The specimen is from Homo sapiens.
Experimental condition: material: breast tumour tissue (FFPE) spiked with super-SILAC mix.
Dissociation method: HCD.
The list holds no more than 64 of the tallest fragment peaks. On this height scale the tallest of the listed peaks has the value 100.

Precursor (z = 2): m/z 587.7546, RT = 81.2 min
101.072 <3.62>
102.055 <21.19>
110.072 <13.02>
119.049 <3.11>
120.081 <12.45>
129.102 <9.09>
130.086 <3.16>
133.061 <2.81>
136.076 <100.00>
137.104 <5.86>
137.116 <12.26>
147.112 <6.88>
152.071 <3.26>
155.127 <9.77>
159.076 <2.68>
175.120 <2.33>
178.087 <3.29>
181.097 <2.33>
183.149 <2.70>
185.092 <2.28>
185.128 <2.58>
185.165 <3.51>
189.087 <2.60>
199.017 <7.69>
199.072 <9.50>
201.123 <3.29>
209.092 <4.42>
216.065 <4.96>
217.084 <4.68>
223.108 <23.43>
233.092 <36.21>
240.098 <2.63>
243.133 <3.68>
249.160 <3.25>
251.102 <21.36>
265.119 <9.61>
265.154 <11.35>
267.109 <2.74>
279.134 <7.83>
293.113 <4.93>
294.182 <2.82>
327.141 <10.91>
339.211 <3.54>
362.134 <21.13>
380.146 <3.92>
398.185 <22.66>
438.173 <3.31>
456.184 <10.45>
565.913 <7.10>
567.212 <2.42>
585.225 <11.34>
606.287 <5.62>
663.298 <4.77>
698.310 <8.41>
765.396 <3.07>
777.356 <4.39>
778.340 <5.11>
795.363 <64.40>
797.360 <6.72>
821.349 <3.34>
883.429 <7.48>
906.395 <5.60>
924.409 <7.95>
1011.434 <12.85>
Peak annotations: y1+ +N = 133.061; y3+ +HG = 327.141; y4+ +E = 456.184; y5+ +E = 585.225; y5++ = 293.113; y6+ +L = 698.310; y7+ +P = 795.363; y7++ = 398.185; y8+ +E = 924.409; y9+ +S = 1011.434; b2+ +YS = 251.102; b3+ +E = 380.146; y4-H2O+ = 438.173; y5-H2O+ = 567.212; y7-H2O+ = 777.356; y7-NH3+ = 778.340; y8-H2O+ = 906.395; b2-H2O+ = 233.092; b3-H2O+ = 362.134; a2+ = 223.108; int(SE-CO) = 189.087; int(SE-H2O) = 199.072; int(SE) = 217.084; int(LE) = 243.133; int(EH) = 267.109; int(PLEEH) = 606.287; immonium E = 102.055; immonium H = 110.072; immonium Y = 136.076
First choice: YSEPLEEHGN [0.99]
Elemental formula: C50H71N13O20; Monoisotopic mass: 1173.4938 Da; Cleavages seen: 8 of 9; From protein: Splicing factor 3B subunit 3 (SF3B3, Q15393)